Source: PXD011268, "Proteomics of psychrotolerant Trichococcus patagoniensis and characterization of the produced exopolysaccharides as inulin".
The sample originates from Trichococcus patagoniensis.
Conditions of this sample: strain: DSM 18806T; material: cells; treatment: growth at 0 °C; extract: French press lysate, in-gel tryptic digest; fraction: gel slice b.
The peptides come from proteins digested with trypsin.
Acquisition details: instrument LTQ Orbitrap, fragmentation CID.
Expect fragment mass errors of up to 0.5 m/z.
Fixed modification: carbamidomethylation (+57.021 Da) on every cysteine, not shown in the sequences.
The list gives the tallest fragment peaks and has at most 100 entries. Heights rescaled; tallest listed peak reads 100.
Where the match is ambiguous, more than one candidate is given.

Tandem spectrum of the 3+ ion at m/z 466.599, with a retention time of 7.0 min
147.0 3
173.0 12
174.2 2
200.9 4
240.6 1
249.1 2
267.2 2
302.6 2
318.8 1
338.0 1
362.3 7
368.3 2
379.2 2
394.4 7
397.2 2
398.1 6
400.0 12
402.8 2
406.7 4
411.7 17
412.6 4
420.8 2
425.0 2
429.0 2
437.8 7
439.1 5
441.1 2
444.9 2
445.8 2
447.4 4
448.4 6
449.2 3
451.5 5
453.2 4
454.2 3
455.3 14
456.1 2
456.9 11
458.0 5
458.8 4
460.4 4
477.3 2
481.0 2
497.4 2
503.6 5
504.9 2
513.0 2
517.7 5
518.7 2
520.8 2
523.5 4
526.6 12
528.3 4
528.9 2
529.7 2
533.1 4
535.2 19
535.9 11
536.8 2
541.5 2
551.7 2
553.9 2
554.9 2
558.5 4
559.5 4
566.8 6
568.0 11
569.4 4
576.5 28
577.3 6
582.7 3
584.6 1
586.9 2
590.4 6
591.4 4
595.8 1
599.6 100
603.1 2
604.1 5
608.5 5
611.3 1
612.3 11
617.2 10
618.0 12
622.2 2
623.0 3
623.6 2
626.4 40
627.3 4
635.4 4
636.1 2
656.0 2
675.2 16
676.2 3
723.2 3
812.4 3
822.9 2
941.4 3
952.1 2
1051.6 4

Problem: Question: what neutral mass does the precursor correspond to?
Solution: It comes to 1396.775 Da, via (m/z − 1.00728) × 3.

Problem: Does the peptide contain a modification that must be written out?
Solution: No.

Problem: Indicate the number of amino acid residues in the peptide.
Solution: Number of residues: 12.

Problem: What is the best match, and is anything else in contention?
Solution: {"SLKKEHVENSVK": "very strong"}

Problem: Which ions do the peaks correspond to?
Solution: 147.0: y1; 675.2: y6; 812.4: y7; 406.7: y7^2; 941.4: y8; 535.2: y9^2; 599.6: y10^2; 400.0: y10^3; 200.9: b2; 723.2: b6; 362.3: b6^2; 411.7: b7^2; 533.1: b9^2; 626.4: b11^2; 617.2: b11-18^2; 173.0: a2; 526.6: y9-17^2 or y9-18^2; 576.5: b10^2 or y5; 676.2: y6 M+1

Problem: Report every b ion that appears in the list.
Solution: b2, b6, b7, b9 and b11.

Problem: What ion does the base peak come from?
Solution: The signal at m/z 599.6 is annotated y10^2: the last 10 residues (KKEHVENSVK), charge 2+.